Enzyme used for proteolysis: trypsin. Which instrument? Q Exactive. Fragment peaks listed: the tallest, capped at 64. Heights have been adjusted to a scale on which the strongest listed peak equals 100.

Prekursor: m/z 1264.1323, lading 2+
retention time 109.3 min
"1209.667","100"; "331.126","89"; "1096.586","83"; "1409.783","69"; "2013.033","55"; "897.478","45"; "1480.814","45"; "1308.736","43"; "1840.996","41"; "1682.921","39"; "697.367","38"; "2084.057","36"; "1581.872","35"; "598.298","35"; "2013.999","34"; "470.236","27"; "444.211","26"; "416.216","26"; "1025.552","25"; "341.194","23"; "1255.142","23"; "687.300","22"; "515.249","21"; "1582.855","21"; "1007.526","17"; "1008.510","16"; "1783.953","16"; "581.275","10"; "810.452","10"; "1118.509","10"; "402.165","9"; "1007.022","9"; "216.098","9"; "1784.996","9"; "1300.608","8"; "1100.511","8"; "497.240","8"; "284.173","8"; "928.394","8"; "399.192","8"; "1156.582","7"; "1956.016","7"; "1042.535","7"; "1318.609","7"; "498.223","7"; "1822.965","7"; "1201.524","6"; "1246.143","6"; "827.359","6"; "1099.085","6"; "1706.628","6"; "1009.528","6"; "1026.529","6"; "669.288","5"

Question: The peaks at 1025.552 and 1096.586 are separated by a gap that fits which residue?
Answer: Gap of 71.034 observed, consistent with residue mass 71.037 for alanine (A).

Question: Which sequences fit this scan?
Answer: TNDIAGDGTTTATVLAQSIVQEGHK
How sure: 0.99
Lower-ranked matches: none

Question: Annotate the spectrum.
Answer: 216.098 b2 | 284.173 y2 | 331.126 b3 | 341.194 y3 | 416.216 a4 | 444.211 b4 | 470.236 y4 | 497.240 b5-H2O | 498.223 b5-NH3 | 515.249 b5 | 581.275 y5-NH3 | 598.298 y5 | 669.288 b7-H2O | 687.300 b7 | 697.367 y6 | 810.452 y7 | 827.359 b9-H2O | 897.478 y8 | 928.394 b10-H2O | 1007.022 y20^2 | 1007.526 y9-H2O | 1008.510 y9-NH3 | 1025.552 y9 | 1042.535 y21^2 | 1096.586 y10 | 1099.085 y22^2 | 1118.509 b12 | 1156.582 y23^2 | 1201.524 b13-H2O | 1209.667 y11 | 1255.142 precursor-H2O^2 | 1300.608 b14-H2O | 1308.736 y12 | 1318.609 b14 | 1409.783 y13 | 1480.814 y14 | 1581.872 y15 | 1682.921 y16 | 1783.953 y17 | 1822.965 y18-H2O | 1840.996 y18 | 1956.016 y19 | 2013.033 y20 | 2084.057 y21

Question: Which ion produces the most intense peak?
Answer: Peak at m/z 1209.667, assigned y11: the last 11 residues (LAQSIVQEGHK), charge 1+.

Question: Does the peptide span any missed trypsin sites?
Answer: None present.

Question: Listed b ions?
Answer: b2, b3, b4, b5, b7, b12 and b14.